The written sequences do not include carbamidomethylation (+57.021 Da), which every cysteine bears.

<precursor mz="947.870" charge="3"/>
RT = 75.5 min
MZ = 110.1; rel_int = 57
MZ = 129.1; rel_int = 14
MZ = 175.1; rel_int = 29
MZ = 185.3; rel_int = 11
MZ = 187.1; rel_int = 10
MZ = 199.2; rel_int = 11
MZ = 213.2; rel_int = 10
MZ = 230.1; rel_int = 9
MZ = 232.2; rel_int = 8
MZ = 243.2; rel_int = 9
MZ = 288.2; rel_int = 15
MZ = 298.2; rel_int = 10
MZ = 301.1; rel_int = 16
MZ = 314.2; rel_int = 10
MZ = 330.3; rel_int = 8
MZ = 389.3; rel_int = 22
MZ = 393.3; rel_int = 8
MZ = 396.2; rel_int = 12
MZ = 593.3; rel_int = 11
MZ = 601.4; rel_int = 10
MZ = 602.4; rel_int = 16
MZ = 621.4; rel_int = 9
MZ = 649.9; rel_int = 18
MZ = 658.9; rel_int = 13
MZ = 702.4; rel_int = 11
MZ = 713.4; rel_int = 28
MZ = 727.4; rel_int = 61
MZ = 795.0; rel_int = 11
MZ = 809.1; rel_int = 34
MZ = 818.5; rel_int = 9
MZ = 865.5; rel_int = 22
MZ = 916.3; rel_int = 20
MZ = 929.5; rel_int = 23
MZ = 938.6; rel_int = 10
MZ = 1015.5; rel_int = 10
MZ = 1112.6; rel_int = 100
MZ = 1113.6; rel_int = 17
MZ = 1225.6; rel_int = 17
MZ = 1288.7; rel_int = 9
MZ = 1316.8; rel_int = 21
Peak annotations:
175.1: y1 +R
288.2: y2 +L
389.3: y3 +T
601.4: y5 +PD
301.1: y5^2
702.4: y6 +T
1015.5: y9 +VTL
1112.6: y10 +P
1225.6: y11 +L
213.2: b2 +VI
396.2: b7^2
602.4: b11^2
1316.8: b12 +I
658.9: b12^2
727.4: b13^2 +H
809.1: b14^2 +Y
865.5: b15^2 +L
818.5: b22^3
649.9: b12-H2O^2
393.3: a4
110.1: imm(H)
1113.6: y10 M+1
Plausible peptides: {"VIAHTLRPVESIHYLPVTLTPDTLR": 0.99}
Calculated mass: 2840.5912 Da; Bond coverage: 13 of 24; Neutral mass: 2840.588 Da

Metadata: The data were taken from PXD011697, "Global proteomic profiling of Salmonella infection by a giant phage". Taxonomy: Salmonella phage SPN3US. Cells pelleted, boiled in SDS buffer, separated on 12% SDS-PAGE, each lane cut into six slices, reduced (TCEP), alkylated (iodoacetamide), trypsin digested in gel; HPLC-ESI-MS/MS on Orbitrap Fusion Lumos. Conditions of this sample: material: cells; medium: M9CA medium with glucose. Digestion of the proteins employed trypsin. The experiment used Orbitrap Fusion Lumos as its mass spectrometer. Fragment masses are of low resolution, good to about 0.5 m/z.